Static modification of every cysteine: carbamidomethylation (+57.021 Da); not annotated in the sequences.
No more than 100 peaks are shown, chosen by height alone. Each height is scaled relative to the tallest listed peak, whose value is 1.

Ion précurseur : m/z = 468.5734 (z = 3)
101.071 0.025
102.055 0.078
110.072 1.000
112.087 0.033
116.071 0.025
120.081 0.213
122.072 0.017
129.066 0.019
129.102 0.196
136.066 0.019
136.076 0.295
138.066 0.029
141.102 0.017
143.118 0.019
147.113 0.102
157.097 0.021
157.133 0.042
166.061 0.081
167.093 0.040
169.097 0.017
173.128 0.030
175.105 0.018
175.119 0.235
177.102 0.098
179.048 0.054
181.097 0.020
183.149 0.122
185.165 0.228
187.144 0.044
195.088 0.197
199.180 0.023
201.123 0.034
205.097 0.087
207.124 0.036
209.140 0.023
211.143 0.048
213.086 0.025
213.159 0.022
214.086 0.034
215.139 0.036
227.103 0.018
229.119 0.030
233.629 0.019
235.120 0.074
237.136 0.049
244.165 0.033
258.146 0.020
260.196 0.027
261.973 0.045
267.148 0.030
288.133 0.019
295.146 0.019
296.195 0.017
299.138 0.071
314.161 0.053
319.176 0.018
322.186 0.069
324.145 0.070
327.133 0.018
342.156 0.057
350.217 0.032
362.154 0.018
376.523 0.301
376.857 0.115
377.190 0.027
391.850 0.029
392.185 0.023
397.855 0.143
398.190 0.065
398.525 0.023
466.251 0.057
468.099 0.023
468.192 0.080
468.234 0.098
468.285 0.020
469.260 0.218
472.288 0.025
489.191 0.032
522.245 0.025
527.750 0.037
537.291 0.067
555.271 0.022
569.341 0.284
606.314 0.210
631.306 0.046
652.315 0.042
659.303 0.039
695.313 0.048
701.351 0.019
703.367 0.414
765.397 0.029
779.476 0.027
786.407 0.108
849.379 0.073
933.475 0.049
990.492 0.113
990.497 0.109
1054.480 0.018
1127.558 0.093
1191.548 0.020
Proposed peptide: LVHGFM(ox)PHFFR
Estimated confidence: 0.98
Next best: none in contention
Formula: C68H94N18O13S; Error: +1.1 ppm; Explained intensity: 42%; Backbone bonds with an ion: 6 of 10; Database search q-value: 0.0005; Protein match: Plasminogen activator inhibitor 1 (SERPINE1, A0A8C0SB04); Location: 175-185; Protein's organism: Canis lupus; Measured neutral mass: 1402.698 Da; Order not fixed by the main ion series: L1-V2, G4-M6, H8-F9
Peak labels: {"110.072": "imm H", "112.087": "imm R-NH3", "120.081": "imm F", "175.119": "y1", "185.165": "a2", "213.159": "b2", "295.146": "y4-NH3++", "322.186": "y2", "342.156": "internal-HGF", "350.217": "b3", "397.855": "y9+++", "398.190": "y9+++ 13C", "398.525": "y9+++ 13C2", "489.191": "internal-HGFM(ox)", "527.750": "y8++", "606.314": "y4", "701.351": "b6", "703.367": "y5", "786.407": "y6-CH4SO", "933.475": "y7-CH4SO", "990.492": "y8-CH4SO", "1054.480": "y8", "1127.558": "y9-CH4SO", "1191.548": "y9"}
Likely interfering peptide: YYVTIIDAPGHR/3 at m/z 468.91, with b2 327.133, y4 466.251, y5 537.291, y6 652.315, y7 765.397

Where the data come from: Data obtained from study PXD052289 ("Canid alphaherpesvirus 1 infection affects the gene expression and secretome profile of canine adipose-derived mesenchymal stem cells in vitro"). The sample under study is from Canis lupus familiaris. Conditions of this sample: material: secretome (conditioned medium) of adipose-derived mesenchymal stem cells; medium: DMEM low glucose. The digesting enzyme was trypsin. MS instrument: Q Exactive Plus.